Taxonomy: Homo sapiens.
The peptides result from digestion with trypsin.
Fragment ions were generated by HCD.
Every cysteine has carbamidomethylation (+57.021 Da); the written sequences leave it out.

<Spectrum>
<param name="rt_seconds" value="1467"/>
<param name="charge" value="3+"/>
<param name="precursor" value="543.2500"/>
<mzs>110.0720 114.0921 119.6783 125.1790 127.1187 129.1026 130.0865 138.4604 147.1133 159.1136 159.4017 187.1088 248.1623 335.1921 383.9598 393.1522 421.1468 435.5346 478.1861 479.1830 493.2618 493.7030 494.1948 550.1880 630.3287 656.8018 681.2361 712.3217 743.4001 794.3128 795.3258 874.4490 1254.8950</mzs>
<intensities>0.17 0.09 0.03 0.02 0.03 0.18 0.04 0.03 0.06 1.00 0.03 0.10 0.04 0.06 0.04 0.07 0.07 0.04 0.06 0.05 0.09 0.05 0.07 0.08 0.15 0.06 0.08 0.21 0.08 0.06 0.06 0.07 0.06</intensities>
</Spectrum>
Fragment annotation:
147.11: y1
248.16: y2
335.19: y3
493.26: y5
630.33: y6
743.40: y7
874.45: y8
656.80: y12++
187.11: b2
129.10: y1-H2O
130.09: y1-NH3
712.32: y13-H2O++
159.11: a2
110.07: imm H
Candidates: {"SVQ[+0.9840]GDHEMIHSASTK": "85%", "SVQGDHEMIHSASTK as its M+1 isotope": "10%"}
A deamidated peptide is hard to tell from a heavier isotope of the unmodified one.
PTMs: deamidation on Q3; Elemental formula: C66H106N20O26S; Theoretical neutral mass: 1626.7308 Da; Intensity explained: 69%; Residues whose order the peaks leave open: S1-V2, G4-E7, S11-A12